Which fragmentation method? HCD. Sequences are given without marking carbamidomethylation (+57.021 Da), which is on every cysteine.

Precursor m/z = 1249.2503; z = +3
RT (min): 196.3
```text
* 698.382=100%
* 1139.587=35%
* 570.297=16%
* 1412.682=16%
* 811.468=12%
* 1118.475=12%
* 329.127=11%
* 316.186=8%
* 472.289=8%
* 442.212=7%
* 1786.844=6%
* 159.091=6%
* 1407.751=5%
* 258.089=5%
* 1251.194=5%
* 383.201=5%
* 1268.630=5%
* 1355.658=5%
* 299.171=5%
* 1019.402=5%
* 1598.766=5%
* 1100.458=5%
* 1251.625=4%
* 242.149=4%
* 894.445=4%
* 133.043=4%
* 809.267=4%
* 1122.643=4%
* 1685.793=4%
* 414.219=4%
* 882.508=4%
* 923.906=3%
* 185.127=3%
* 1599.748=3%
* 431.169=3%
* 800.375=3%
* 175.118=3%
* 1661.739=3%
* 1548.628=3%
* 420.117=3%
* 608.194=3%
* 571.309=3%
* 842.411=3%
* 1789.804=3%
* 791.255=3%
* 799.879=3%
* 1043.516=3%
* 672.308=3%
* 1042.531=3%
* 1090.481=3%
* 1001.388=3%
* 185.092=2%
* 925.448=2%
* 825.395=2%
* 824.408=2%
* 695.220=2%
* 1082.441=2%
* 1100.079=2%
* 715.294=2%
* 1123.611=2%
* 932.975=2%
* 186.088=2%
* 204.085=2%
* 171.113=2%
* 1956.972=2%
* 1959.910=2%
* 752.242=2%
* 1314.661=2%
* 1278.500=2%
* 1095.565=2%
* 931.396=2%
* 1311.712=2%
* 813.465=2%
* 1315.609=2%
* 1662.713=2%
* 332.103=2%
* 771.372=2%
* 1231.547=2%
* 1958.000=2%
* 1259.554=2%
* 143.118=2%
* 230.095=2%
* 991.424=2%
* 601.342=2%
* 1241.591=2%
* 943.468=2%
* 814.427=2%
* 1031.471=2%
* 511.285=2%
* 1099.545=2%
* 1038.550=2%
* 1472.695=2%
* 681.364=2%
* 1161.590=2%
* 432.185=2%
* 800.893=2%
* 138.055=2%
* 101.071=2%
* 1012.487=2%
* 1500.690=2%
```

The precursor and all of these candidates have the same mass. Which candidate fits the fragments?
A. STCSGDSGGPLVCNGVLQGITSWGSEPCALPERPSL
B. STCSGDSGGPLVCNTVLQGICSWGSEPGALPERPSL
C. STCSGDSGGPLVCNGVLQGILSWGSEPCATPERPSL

Select A (STCSGDSGGPLVCNGVLQGITSWGSEPCALPERPSL). b and y ions that find a matching peak: 28 for A, 13 for B and 19 for C.

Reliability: 99%
Identified fragments:
698.38,y6
1139.59,y10
570.30,y10^2+
1412.68,y13
811.47,y7
1118.48,b12
329.13,int(PCA)
316.19,y3
472.29,y4
442.21,int(PCAL)
1786.84,y16
159.09,imm(W)
258.09,int(PC)
383.20,int(PER)
1268.63,y11
1355.66,y12
299.17,int(LQG)
1019.40,b11
1598.77,y14
1100.46,b12-18
1251.63,y11-17
242.15,int(LQ)
133.04,imm(C(cam))
809.27,b9
1685.79,y15
882.51,y8
185.13,int(AL)
431.17,int(VCNG)
800.38,y14^2+ isotope
1661.74,b17
1548.63,b16
420.12,int(CSGD)
608.19,b6
1789.80,b18
791.26,b9-18
799.88,y14^2+
1042.53,y9
1090.48,a12
1001.39,b11-18
185.09,int(PS)
695.22,b7
186.09,int(QG)
171.11,int(GI)
1956.97,y18
1959.91,b20
752.24,b8
1278.50,b13
332.10,int(CNG)
143.12,int(GI-28)
230.10,int(PC-28)
1099.55,y20^2+
681.36,y6-17
432.19,int(TSWG)
101.07,imm(Q)